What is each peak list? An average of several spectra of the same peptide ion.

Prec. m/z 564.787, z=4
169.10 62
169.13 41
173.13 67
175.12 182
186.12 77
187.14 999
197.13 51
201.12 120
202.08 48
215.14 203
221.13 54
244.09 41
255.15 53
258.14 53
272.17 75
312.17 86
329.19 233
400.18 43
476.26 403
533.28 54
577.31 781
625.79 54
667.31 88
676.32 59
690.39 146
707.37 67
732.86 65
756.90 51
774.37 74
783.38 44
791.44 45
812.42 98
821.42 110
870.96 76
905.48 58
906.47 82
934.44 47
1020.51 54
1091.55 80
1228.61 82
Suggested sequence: TLNDAVEVK[Carboxymethyl]HADNTLTFGPR
Confidence in the match: very high
Not ruled out: none close
Modifications: carboxymethylation on K9; Elemental formula: C97H154N28O34; Calculated monoisotopic mass: 2255.1182 Da; Protein's organism: Escherichia coli
Peak assignments: 175.12 y1, 187.14 a2, 197.13 b2-18, 215.14 b2, 255.15 y2-17, 272.17 y2, 400.18 NDAV internal, 476.26 y4, 577.31 y5, 690.39 y6, 791.44 y7, 905.48 y8, 1020.51 y9, 1091.55 y10, 1228.61 y11

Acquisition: The sample comes from Escherichia coli. The fragmentation method was HCD.